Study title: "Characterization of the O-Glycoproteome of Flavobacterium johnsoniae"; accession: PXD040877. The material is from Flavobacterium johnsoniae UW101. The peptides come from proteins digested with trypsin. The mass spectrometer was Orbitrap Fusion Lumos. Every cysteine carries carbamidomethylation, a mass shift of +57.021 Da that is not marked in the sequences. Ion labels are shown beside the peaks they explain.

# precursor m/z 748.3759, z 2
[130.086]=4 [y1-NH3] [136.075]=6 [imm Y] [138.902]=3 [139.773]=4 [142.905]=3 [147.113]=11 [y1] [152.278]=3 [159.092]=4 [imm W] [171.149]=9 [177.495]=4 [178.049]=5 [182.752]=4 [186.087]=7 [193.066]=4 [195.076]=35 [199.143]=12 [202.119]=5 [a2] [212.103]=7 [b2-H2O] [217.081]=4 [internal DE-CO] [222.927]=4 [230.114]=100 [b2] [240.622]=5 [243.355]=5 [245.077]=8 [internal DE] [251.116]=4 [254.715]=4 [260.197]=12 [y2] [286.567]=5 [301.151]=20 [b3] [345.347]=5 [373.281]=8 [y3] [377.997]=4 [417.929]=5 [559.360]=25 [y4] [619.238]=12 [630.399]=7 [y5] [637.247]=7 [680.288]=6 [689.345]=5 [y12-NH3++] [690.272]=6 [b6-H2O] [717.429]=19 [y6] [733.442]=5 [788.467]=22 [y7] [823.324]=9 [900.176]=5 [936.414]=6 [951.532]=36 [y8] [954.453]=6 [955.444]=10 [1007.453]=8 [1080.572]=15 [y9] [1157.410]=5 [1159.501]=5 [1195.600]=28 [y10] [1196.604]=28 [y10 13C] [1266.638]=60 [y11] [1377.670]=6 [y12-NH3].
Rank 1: TQADEYASAWLLK
P(correct): 99%
Modifications: none
Mass error: +1.2 ppm
Matched intensity: 67%
Backbone bonds with an ion: 11 of 12
Protein's organism: Flavobacterium johnsoniae
Stretches of unproven order: T1-Q2